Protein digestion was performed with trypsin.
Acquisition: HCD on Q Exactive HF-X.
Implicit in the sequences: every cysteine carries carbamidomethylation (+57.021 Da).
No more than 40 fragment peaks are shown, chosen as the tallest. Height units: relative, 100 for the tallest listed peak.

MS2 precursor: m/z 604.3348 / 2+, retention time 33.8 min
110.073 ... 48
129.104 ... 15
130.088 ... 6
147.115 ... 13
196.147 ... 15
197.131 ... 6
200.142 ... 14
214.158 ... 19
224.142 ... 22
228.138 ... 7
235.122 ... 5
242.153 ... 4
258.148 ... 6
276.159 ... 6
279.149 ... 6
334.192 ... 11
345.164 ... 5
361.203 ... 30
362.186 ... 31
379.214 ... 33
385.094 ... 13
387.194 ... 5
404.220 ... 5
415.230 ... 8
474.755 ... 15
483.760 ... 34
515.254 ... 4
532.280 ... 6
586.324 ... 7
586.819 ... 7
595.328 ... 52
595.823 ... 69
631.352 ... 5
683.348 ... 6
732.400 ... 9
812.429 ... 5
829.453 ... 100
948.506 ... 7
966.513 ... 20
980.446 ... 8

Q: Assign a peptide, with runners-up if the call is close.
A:
- QIHPTVQQEK 0.99

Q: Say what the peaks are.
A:
- y1, 147.12
- y2, 276.16
- y3, 404.22
- y4, 532.28
- y5, 631.35
- y6, 732.40
- y7, 829.45
- y7++, 415.23
- y8, 966.51
- y8++, 483.76
- b2, 242.15
- b3, 379.21
- y1-H2O, 129.10
- y1-NH3, 130.09
- y2-H2O, 258.15
- y3-NH3, 387.19
- y4-NH3, 515.25
- y7-NH3, 812.43
- y8-H2O, 948.51
- y8-H2O++, 474.76
- b2-H2O, 224.14
- b3-H2O, 361.20
- b3-NH3, 362.19
- a2, 214.16
- prec-H2O++, 595.33
- prec-NH3++, 595.82
- internal VQ-CO, 200.14
- internal VQ, 228.14
- internal HP, 235.12
- internal PTVQQE, 683.35
- imm. H, 110.07

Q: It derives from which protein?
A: Flavocytochrome c (CKN69_03050, A0A5F0MG62, Carnobacterium divergens), residues 298 to 307; number of other genes with the same peptide: 2.

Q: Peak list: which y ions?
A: y1, y2, y3, y4, y5, y6, y7 and y8.

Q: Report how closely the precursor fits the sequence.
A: Taking 604.3251 as the calculated m/z, the error equals +16.0 ppm.